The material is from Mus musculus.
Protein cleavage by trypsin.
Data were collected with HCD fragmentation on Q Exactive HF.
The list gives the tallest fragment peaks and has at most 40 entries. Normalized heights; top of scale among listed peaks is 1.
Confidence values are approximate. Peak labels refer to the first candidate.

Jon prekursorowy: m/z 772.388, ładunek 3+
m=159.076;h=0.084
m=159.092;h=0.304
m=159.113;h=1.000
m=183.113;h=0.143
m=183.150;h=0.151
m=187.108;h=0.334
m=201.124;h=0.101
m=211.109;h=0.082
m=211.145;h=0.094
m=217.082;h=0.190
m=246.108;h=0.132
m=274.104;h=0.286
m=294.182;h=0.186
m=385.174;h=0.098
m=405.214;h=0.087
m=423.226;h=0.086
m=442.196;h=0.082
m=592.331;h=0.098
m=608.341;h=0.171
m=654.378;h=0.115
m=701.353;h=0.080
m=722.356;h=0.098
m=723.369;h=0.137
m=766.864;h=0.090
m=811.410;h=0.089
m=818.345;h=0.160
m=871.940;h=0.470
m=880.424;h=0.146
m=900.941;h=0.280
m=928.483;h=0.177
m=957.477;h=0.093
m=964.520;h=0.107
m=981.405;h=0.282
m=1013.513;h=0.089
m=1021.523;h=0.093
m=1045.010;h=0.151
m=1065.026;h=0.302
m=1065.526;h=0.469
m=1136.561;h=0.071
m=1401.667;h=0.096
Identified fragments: 159.092 is immonium W, 159.113 is a2, 183.150 is int(LP-CO), 187.108 is b2, 211.145 is int(LP), 246.108 is int(SE(cam)-CO), 274.104 is int(SE(cam)), 294.182 is y2, 405.214 is y3-H2O, 423.226 is y3, 442.196 is b4-H2O, 608.341 is y5, 701.353 is y11(2+), 766.864 is y12(2+), 871.940 is y14(2+), 928.483 is y15(2+), 1021.523 is y16(2+), 1065.026 is y17(2+), 1065.526 is y17(2+) 13C, 1136.561 is y9
Proposed peptide: SVSE(cam)LPIMHQDWLNGKEFK, very likely
Precursor neutral mass: 2314.142 Da